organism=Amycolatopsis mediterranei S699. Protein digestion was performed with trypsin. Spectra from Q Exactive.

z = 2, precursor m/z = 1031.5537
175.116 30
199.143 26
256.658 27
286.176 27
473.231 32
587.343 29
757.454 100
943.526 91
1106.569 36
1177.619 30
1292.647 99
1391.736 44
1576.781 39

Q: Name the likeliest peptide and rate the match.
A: VVSISNAVDAYWGIQQAIK [99%]

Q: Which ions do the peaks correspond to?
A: 587.343 y5; 757.454 y7; 943.526 y8; 1106.569 y9; 1177.619 y10; 1292.647 y11; 1391.736 y12; 1576.781 y14; 199.143 b2; 286.176 b3

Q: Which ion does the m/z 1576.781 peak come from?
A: The peak at m/z 1576.781 is y14: the last 14 residues (NAVDAYWGIQQAIK), charge 1+.

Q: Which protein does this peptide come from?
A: Pyruvate dehydrogenase E1 component subunit beta (RAM_47270, A0A9R0UE81), residues 148 to 166.